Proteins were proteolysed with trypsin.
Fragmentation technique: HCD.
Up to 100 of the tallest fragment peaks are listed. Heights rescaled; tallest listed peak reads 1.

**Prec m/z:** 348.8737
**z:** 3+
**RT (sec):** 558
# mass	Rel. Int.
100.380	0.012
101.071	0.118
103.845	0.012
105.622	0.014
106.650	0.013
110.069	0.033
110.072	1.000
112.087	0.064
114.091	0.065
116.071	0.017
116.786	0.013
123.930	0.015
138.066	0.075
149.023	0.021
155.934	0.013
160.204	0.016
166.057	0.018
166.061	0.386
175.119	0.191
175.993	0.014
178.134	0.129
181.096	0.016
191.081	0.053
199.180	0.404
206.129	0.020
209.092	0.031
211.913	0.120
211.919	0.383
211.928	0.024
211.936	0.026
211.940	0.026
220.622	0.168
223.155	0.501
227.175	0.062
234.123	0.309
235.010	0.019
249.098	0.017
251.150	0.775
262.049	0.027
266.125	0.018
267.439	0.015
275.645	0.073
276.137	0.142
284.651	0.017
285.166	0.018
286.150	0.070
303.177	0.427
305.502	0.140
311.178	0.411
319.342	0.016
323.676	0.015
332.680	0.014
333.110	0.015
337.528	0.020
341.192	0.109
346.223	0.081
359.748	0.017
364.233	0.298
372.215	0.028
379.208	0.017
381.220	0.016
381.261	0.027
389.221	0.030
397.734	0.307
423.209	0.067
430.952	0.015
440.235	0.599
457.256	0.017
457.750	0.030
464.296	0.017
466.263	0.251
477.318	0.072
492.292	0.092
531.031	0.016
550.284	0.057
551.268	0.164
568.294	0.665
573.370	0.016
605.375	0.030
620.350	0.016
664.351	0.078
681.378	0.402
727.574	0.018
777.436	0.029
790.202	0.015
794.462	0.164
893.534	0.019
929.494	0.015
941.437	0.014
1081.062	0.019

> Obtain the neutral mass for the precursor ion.
1043.599 Da, i.e. (m/z − 1.00728) × 3.

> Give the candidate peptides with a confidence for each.
* LHLIQHQR, good
* IHLIQHQR, speculative
These differ only by I and L, which have the same mass.

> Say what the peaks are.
[(110.072, "imm H"), (251.150, "b2"), (568.294, "y4"), (440.235, "y3"), (223.155, "a2"), (303.177, "y2"), (311.178, "y7 3+"), (199.180, "int LI-CO"), (681.378, "y5"), (397.734, "y6 2+"), (364.233, "b3"), (466.263, "y7 2+"), (175.119, "y1"), (220.622, "y3 2+"), (794.462, "y6"), (551.268, "y4-NH3"), (276.137, "y4-NH3 2+"), (101.071, "imm Q"), (341.192, "y5 2+"), (492.292, "int HLIQ"), (346.223, "b3-H2O"), (664.351, "y5-NH3"), (477.318, "b4"), (286.150, "y2-NH3"), (423.209, "y3-NH3"), (112.087, "imm R-NH3"), (227.175, "int LI"), (550.284, "y4-H2O"), (389.221, "y6-NH3 2+"), (457.750, "y7-NH3 2+"), (605.375, "b5"), (777.436, "y6-NH3"), (266.125, "int QH"), (285.166, "y2-H2O"), (284.651, "y4 2+"), (379.208, "int IQH"), (332.680, "y5-NH3 2+")]